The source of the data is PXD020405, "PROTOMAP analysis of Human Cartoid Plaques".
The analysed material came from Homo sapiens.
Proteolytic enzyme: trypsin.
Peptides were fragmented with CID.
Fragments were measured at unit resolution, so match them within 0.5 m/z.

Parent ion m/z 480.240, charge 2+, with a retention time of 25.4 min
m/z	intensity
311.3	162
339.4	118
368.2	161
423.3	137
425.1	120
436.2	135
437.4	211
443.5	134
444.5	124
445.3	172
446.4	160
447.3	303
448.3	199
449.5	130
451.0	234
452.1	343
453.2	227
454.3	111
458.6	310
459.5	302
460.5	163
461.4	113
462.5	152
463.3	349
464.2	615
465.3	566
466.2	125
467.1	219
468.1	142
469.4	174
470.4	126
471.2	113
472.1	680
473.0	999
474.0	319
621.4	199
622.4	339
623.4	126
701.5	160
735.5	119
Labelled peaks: -
Likeliest peptide: no peptide assigned